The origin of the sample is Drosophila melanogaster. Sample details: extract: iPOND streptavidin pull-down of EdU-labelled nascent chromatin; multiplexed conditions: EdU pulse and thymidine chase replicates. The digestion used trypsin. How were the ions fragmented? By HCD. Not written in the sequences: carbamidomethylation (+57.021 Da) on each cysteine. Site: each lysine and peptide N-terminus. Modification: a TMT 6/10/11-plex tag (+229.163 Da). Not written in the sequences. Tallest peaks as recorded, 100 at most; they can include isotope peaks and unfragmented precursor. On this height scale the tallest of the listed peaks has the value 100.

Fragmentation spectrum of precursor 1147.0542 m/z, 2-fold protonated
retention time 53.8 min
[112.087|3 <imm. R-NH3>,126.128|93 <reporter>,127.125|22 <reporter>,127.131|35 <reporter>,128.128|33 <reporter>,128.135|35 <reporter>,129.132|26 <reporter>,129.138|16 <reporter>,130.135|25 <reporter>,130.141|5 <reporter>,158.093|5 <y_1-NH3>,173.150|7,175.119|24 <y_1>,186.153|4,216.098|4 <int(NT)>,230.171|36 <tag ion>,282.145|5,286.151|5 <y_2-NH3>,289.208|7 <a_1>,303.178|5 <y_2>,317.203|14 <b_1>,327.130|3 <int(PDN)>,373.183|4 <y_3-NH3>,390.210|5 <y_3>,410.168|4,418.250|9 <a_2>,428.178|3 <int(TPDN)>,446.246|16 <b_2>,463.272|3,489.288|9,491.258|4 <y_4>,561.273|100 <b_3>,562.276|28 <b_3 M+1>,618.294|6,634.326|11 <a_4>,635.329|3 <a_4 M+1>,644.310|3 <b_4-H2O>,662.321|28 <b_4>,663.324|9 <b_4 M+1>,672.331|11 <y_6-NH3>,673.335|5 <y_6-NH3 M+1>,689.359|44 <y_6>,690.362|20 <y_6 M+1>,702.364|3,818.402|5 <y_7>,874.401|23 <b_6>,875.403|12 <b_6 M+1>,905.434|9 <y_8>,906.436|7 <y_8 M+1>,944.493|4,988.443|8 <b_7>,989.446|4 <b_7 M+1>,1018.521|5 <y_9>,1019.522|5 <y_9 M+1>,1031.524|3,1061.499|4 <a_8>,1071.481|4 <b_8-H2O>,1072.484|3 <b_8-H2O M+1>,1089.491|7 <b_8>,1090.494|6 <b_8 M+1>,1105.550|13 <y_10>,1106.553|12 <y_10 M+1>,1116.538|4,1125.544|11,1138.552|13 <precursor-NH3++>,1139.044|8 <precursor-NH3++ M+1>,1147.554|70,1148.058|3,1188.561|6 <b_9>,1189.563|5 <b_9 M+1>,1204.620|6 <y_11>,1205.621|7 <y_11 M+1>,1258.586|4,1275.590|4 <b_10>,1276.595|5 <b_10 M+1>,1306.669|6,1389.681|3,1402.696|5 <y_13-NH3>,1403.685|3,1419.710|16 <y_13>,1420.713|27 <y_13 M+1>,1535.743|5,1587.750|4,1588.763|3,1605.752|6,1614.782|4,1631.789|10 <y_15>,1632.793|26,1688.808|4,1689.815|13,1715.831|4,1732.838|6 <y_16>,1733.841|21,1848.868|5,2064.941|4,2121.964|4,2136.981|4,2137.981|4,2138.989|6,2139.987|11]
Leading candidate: SEDTPDNTVSLSEPTTSQR
Reliability: 99%
Lower-ranked matches: nothing close
PTMs: only the fixed ones
Formula: C90[13C]4H154N25[15N]O40
Bonds covered: 16 of 18
Neutral mass: 2292.094 Da